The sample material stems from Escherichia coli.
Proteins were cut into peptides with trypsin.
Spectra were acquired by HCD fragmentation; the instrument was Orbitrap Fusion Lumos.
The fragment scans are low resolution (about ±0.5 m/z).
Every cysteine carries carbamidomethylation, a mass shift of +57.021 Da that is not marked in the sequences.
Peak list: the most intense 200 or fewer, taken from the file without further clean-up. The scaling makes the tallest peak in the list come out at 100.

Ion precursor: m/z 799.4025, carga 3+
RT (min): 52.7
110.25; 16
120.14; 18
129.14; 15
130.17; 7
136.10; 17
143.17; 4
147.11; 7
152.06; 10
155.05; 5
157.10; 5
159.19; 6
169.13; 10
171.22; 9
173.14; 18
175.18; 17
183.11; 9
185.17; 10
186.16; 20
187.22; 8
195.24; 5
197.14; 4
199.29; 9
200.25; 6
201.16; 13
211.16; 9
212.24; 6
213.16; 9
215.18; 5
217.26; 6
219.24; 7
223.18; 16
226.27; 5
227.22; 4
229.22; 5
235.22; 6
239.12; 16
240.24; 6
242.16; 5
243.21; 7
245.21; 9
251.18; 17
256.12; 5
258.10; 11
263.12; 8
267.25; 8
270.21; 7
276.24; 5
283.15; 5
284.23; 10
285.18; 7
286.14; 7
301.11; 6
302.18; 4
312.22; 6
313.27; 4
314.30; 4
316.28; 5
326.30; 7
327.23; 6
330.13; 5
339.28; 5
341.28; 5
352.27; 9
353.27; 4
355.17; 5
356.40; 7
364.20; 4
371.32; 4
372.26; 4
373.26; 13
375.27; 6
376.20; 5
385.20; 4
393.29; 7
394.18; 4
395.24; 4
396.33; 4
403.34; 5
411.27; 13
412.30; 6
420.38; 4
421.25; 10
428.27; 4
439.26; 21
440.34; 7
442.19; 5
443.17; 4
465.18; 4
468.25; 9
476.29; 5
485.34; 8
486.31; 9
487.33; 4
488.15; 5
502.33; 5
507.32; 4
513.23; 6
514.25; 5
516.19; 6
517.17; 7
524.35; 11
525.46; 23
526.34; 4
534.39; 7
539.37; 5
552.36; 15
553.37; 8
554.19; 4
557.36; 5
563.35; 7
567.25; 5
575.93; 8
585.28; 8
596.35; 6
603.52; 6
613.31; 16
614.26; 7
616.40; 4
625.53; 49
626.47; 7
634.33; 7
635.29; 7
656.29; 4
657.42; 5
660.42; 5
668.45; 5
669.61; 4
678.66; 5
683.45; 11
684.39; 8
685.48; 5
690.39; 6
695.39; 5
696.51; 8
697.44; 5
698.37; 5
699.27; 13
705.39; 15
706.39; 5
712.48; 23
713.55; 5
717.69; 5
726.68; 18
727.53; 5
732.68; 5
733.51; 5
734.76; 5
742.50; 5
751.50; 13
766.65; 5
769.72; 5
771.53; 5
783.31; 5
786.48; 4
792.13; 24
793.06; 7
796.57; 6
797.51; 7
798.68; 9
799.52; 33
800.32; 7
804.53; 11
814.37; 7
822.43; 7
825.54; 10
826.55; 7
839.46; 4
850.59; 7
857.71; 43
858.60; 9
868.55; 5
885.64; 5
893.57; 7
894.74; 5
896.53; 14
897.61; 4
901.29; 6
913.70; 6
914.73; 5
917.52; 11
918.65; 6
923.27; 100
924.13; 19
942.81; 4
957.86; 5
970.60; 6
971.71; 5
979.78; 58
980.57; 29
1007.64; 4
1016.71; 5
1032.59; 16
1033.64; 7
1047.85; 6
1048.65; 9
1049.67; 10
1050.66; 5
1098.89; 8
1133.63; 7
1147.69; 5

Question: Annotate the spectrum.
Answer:
| m/z | ion |
|---|---|
| 175.18 | y1 +R |
| 276.24 | y2 +T |
| 373.26 | y3 +P |
| 839.46 | y6 +YFR |
| 1049.67 | y8 +PI |
| 525.46 | y8²⁺ |
| 625.53 | y10²⁺ +VT |
| 726.68 | y12²⁺ +SD |
| 792.13 | y13²⁺ +M |
| 857.71 | y14²⁺ +M |
| 923.27 | y15²⁺ +M |
| 979.78 | y16²⁺ +L |
| 699.27 | y17³⁺ +H |
| 201.16 | b2 +SL |
| 439.26 | b4 +TH |
| 552.36 | b5 +L |
| 683.45 | b6 +M |
| 814.37 | b7 +M |
| 258.10 | y2-H2O |
| 183.11 | b2-H2O |
| 284.23 | b3-H2O |
| 421.25 | b4-H2O |
| 173.14 | a2 |
| 917.52 | a8 |
| 1032.59 | b9 or y8-NH3 |
| 110.25 | imm(H) |
| 120.14 | imm(F) |
| 136.10 | imm(Y) |
| 440.34 | b4 13C |
| 1050.66 | y8 13C |

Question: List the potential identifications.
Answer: SLTHLMMMSDVTPIYFRPTR, secure, 99%

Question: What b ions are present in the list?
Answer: b2, b4, b5, b6 and b7.

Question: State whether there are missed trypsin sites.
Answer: No.

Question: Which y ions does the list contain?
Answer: y1, y2, y3, y6, y8, y10, y12, y13, y14, y15, y16 and y17.

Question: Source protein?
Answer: Inducible lysine decarboxylase (cadA, P0A9H4), residues 247 to 266.